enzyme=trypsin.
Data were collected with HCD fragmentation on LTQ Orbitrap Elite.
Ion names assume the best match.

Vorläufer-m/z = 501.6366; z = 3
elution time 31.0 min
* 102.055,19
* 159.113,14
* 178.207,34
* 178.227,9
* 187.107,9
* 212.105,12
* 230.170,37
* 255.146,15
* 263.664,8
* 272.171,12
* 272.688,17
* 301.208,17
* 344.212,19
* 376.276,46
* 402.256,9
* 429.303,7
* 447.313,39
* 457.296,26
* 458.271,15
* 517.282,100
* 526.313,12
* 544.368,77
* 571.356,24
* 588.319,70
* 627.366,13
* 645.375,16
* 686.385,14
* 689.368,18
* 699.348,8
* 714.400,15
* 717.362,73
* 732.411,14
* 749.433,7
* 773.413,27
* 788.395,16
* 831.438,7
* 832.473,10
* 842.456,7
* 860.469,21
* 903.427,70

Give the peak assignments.
* 376.276 = y1+ +K[+229.1629]
* 447.313 = y2+ +A
* 544.368 = y3+ +P
* 272.688 = y3++
* 344.212 = b1+ +[+229.1629]-N
* 457.296 = b2+ +L
* 645.375 = b4+ +ST
* 732.411 = b5+ +S
* 860.469 = b6+ +Q
* 526.313 = b3-H2O+
* 627.366 = b4-H2O+
* 714.400 = b5-H2O+
* 842.456 = b6-H2O+
* 429.303 = a2+
* 832.473 = a6+
* 230.170 = intact tag

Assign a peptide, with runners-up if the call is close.
[+229.1629]-NLSTSQVPAK[+229.1629] (99%)

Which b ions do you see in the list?
b1, b2, b4, b5 and b6.

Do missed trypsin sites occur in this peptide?
No missed sites.

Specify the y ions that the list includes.
y1, y2 and y3.

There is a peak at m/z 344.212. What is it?
The m/z 344.212 peak is b1+, meaning the first residue (N), charge 1+.